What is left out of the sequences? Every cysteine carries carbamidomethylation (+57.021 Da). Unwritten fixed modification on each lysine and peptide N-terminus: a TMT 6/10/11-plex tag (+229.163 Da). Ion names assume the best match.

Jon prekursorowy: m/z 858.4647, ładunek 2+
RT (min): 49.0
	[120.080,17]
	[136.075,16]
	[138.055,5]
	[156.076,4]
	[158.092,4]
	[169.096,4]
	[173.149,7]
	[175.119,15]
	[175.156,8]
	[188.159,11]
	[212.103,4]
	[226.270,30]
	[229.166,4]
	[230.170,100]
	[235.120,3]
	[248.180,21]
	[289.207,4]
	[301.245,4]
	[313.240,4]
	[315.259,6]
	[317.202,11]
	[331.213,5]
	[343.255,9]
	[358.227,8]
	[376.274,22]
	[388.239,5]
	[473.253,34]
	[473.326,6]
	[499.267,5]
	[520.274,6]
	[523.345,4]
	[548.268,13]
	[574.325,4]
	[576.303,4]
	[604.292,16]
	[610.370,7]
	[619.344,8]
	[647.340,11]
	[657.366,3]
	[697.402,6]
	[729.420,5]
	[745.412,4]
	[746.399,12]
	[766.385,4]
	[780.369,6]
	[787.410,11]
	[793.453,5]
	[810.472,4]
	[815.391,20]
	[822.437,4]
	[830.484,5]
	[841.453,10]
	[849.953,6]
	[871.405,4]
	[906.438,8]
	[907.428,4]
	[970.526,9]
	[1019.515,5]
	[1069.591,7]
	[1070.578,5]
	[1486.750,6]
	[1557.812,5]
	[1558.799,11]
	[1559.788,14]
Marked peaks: 376.274: y1, 523.345: y2, 610.370: y3, 697.402: y4, 970.526: y6, 1069.591: y7, 317.202: b1, 388.239: b2, 548.268: b3, 647.340: b4, 746.399: b5, 906.438: b6, 1019.515: b7, 793.453: y5-NH3, 289.207: a1, 520.274: a3, 619.344: a4, 849.953: precursor-NH3++, 120.080: imm(F), 230.170: cleaved tag
Match: SACVVCLSSFK
Reliability: confident
Mods: only the fixed ones; Monoisotopic mass: 1714.9152 Da; Mass error: -0.2 ppm; Intensity explained: 42%; Bonds covered: 10 of 10; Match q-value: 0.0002; From protein: Mitochondrial ubiquitin ligase activator of NFKB 1 (MUL1, Q969V5); Taxon: Homo sapiens; Measured neutral mass: 1714.915 Da; Order not fixed by the main ion series: none

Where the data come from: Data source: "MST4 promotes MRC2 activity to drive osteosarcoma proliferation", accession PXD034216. The sample was taken from Homo sapiens. Experimental condition: strain: SaOS-2; material: osteosarcoma cells; tmt mix: MST4 overexpression and empty vector control, three replicates each. Protease used: trypsin. The fragmentation method was HCD, and the measurements were made on Orbitrap Fusion.